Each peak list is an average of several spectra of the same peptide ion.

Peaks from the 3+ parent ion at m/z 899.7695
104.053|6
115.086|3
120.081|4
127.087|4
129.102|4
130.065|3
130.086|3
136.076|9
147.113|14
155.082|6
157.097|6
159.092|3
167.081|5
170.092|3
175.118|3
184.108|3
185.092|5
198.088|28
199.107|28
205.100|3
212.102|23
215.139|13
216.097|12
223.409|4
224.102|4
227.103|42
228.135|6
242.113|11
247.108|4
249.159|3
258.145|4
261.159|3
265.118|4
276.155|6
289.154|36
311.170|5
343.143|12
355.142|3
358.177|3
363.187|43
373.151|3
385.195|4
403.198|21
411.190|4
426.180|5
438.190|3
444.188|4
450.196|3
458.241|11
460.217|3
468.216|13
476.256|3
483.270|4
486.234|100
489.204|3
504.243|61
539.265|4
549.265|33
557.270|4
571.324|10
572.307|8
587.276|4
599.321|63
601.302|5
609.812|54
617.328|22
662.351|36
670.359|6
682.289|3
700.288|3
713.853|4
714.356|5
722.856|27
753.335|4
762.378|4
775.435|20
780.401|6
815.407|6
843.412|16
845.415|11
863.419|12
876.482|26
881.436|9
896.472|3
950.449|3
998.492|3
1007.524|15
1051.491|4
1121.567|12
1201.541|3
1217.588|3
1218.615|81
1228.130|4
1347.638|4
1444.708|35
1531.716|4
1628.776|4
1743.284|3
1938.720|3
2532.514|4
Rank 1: [Formyl]-FLNTLYTMGPSPEPNMTILWSEK [secure, 99%]
PTMs: formylation on the N-terminus
Calculated mass: 2696.2866 Da
Backbone bonds with an ion: 19 of 22
Protein: Formate acetyltransferase 1 (pflB, P09373)
Taxon: Escherichia coli
Peak labels:
y1: 147.113
y2: 276.155
y3: 363.187
y4: 549.265
y5: 662.351
y6: 775.435
y7: 876.482
y8: 1007.524
y9: 1121.567
y10: 1218.615
y10++: 609.812
y12: 1444.708
y12++: 722.856
y14: 1628.776
y15++: 843.412
b2: 289.154
b3: 403.198
b4: 504.243
b5: 617.328
b6: 780.401
b7: 881.436
y1-H2O: 129.102
y1-NH3: 130.086
y2-H2O: 258.145
y2-NH3++: 130.065
y10-NH3++: 601.302
y12-H2O++: 713.853
y12-NH3++: 714.356
y17-H2O++: 950.449
b4-H2O: 486.234
b5-H2O: 599.321
b6-H2O: 762.378
b7-H2O: 863.419
b9-H2O: 1051.491
a2: 261.159
a4: 476.256
internal-GP-CO: 127.087
internal-GP: 155.082
internal-PS-CO: 157.097
internal-PS-H2O: 167.081
internal-PN-CO: 184.108
internal-PS: 185.092
internal-NT-H2O: 198.088
internal-PE-CO: 199.107
internal-PN: 212.102
internal-TL: 215.139
internal-NT: 216.097
internal-GPS-H2O: 224.102
internal-PE: 227.103
internal-LN: 228.135
internal-GPS: 242.113
internal-YT-H2O: 247.108
internal-YT: 265.118
internal-PNM: 343.143
internal-MGPS: 373.151
internal-PSPE: 411.190
internal-PNMT: 444.188
internal-NMTI: 460.217
internal-PNMTI: 557.270
internal-PNMTIL: 670.359
Imm-M: 104.053
Imm-F: 120.081
Imm-Y: 136.076
Imm-W: 159.092

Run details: The sample comes from Escherichia coli. Fragmentation was done with HCD.